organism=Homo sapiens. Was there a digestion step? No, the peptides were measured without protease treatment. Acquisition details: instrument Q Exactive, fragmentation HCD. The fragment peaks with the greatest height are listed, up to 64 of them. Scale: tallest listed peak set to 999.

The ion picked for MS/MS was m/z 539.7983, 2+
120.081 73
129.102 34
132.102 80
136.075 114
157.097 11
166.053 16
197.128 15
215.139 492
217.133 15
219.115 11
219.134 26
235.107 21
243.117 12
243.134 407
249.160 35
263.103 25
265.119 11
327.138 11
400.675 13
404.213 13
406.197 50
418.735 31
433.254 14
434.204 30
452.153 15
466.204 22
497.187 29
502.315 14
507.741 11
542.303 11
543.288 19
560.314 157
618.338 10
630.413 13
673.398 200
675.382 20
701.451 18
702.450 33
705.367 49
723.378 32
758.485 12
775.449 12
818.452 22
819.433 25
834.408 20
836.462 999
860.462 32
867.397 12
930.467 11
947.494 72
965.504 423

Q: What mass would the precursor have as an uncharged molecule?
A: A neutral mass of 1077.582 Da follows from (m/z − 1.00728) × 2.

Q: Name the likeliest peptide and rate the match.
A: IEYIRQGSL - near certain

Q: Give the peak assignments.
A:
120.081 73 n/a
129.102 34 n/a
132.102 80 y1
136.075 114 imm. Y
157.097 11 n/a
166.053 16 n/a
197.128 15 n/a
215.139 492 a2
217.133 15 n/a
219.115 11 n/a
219.134 26 y2
235.107 21 n/a
243.117 12 n/a
243.134 407 b2
249.160 35 n/a
263.103 25 n/a
265.119 11 n/a
327.138 11 n/a
400.675 13 n/a
404.213 13 y4
406.197 50 b3
418.735 31 y7^2+
433.254 14 YIR internal
434.204 30 n/a
452.153 15 n/a
466.204 22 n/a
497.187 29 n/a
502.315 14 n/a
507.741 11 n/a
542.303 11 y5-H2O
543.288 19 y5-NH3
560.314 157 y5
618.338 10 n/a
630.413 13 n/a
673.398 200 y6
675.382 20 b5
701.451 18 n/a
702.450 33 n/a
705.367 49 n/a
723.378 32 n/a
758.485 12 n/a
775.449 12 n/a
818.452 22 y7-H2O
819.433 25 y7-NH3
834.408 20 n/a
836.462 999 y7
860.462 32 b7
867.397 12 n/a
930.467 11 b8-NH3
947.494 72 b8
965.504 423 y8